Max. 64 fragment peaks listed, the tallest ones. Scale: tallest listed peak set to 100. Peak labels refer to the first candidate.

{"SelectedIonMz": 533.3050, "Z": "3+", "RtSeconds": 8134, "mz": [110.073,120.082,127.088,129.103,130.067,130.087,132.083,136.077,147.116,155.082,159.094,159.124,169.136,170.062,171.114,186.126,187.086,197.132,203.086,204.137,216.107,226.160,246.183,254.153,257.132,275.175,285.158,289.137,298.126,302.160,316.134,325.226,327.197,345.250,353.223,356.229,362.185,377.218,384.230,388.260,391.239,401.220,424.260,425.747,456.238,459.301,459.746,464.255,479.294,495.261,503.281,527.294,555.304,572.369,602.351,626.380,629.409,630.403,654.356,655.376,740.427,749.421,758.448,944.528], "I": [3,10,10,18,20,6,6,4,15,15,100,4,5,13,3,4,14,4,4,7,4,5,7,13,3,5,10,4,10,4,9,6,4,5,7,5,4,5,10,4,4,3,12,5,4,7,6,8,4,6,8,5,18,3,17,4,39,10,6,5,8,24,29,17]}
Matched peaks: {"a2": 127.088, "y1-H2O": 129.103, "y1-NH3": 130.087, "y1": 147.116, "b2": 155.082, "W immonium": 159.094, "internal PV-CO": 169.136, "internal VA": 171.114, "internal PV": 197.132, "internal AM": 203.086, "a3": 226.160, "y2": 246.183, "b3": 254.153, "internal GLN": 285.158, "internal WE": 316.134, "a4": 325.226, "y3": 345.250, "b4": 353.223, "internal GLNV": 384.230, "b5": 424.260, "y4": 459.301, "y8-NH3²⁺": 464.255, "p-H2O³⁺": 527.294, "b6": 555.304, "y5": 572.369, "y6": 629.409, "b7": 654.356, "y7-H2O": 740.427, "y7": 758.448, "y8": 944.528}
Peptide call: GPVVAMVWEGLNVVK, 0.99
Precursor mass error: +14.6 ppm | Explained intensity: 63% | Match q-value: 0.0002 | Precursor neutral mass: 1596.893 Da | Cleavage: one end was not made by the enzyme

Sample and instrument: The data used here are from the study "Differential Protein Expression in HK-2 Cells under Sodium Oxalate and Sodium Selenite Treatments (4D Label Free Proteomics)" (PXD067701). Derived from Homo sapiens. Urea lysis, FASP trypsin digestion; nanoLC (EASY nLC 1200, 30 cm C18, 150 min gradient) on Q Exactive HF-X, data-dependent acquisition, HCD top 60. Experimental condition: strain: HK-2; material: cells; treatment: sodium oxalate. The protease used was trypsin. The fragments were produced by HCD.